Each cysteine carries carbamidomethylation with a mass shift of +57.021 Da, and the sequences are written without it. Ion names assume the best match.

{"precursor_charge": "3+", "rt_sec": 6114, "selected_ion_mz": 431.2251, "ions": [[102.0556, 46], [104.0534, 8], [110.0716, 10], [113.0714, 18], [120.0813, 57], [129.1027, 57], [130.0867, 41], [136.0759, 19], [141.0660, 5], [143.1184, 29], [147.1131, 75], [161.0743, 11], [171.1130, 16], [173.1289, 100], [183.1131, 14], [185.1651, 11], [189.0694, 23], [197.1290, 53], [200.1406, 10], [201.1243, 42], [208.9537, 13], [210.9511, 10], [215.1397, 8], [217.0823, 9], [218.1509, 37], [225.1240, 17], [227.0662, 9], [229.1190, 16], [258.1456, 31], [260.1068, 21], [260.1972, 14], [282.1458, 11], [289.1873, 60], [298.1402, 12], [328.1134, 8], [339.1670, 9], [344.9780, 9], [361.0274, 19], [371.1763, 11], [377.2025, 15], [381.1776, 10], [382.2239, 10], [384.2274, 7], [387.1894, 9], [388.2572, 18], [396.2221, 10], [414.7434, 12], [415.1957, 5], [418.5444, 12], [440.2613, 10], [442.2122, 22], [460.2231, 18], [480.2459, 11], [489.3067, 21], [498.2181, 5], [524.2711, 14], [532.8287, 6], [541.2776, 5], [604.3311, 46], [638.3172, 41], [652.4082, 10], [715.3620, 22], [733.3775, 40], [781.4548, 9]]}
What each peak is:
  147.1131 y1 +K
  218.1509 y2 +A
  289.1873 y3 +A
  388.2572 y4 +V
  489.3067 y5 +T
  604.3311 y6 +D
  733.3775 y7 +E
  201.1243 b2 +SL
  258.1456 b3 +G
  460.2231 b5 +MA
  129.1027 y1-H2O
  130.0867 y1-NH3
  200.1406 y2-H2O
  715.3620 y7-H2O
  183.1131 b2-H2O
  371.1763 b4-H2O
  442.2122 b5-H2O
  541.2776 b6-H2O
  173.1289 a2
  143.1184 internal LG-CO
  161.0743 internal GM-CO
  171.1130 internal LG
  189.0694 internal GM
  217.0823 internal DT
  229.1190 internal VE
  260.1068 internal GMA
  387.1894 internal DTVA
  102.0556 imm E
  104.0534 imm M
Peptide: SLGMAVEDTVAAK
P(correct): 99%
Alternatives: n/a
Molecular formula: C54H94N14O20S; Explained intensity: 63%; Protein: Ketimine reductase mu-crystallin (CRYM, Q14894); Position in protein: 292-304

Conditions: organism=Homo sapiens. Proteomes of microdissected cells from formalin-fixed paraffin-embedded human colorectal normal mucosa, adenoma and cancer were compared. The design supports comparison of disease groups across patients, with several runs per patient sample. The digestion used trypsin. Dissociation method: HCD.